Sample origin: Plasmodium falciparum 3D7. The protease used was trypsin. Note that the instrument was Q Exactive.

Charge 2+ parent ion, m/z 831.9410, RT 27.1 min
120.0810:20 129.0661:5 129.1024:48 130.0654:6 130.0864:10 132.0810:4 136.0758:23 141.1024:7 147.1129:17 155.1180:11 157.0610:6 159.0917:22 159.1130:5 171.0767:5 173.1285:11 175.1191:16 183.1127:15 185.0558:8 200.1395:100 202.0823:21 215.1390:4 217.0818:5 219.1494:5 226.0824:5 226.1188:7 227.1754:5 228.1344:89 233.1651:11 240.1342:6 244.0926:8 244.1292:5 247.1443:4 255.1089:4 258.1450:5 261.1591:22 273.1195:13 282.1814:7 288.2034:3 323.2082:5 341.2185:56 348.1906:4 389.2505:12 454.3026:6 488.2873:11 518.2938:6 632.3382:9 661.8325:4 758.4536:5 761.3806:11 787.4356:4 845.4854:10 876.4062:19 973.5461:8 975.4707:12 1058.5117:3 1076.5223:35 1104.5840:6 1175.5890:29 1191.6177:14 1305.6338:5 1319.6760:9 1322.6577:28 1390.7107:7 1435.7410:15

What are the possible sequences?
NILFVTVDENEKNK
Confidence: 0.99

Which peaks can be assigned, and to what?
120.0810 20 imm F
129.0661 5 ?
129.1024 48 y1-H2O
130.0654 6 ?
130.0864 10 y1-NH3
132.0810 4 ?
136.0758 23 ?
141.1024 7 ?
147.1129 17 y1
155.1180 11 ?
157.0610 6 ?
159.0917 22 ?
159.1130 5 ?
171.0767 5 ?
173.1285 11 ?
175.1191 16 ?
183.1127 15 ?
185.0558 8 ?
200.1395 100 a2
202.0823 21 ?
215.1390 4 ?
217.0818 5 ?
219.1494 5 internal-FV-CO
226.0824 5 internal-EN-H2O
226.1188 7 ?
227.1754 5 internal-IL
228.1344 89 b2
233.1651 11 ?
240.1342 6 internal-EK-H2O
244.0926 8 internal-EN
244.1292 5 y2-NH3
247.1443 4 internal-FV
255.1089 4 ?
258.1450 5 internal-EK
261.1591 22 y2
273.1195 13 ?
282.1814 7 ?
288.2034 3 ?
323.2082 5 b3-H2O
341.2185 56 b3
348.1906 4 internal-FVT
389.2505 12 y3
454.3026 6 ?
488.2873 11 b4
518.2938 6 y4
632.3382 9 y5
661.8325 4 y11++
758.4536 5 ?
761.3806 11 y6
787.4356 4 ?
845.4854 10 ?
876.4062 19 y7
973.5461 8 ?
975.4707 12 y8
1058.5117 3 y9-H2O
1076.5223 35 y9
1104.5840 6 ?
1175.5890 29 y10
1191.6177 14 ?
1305.6338 5 y11-NH3
1319.6760 9 ?
1322.6577 28 y11
1390.7107 7 ?
1435.7410 15 y12

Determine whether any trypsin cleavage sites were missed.
The chain stayed uncut after K12, which makes 1.

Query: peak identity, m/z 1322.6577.
The peak at m/z 1322.6577 is the ion y11, which here means the last 11 residues (FVTVDENEKNK), charge 1+.

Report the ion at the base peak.
At m/z 200.1395 the ion is a2, which denotes the first 2 residues (NI), charge 1+, minus CO.

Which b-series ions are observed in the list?
b2, b3 and b4.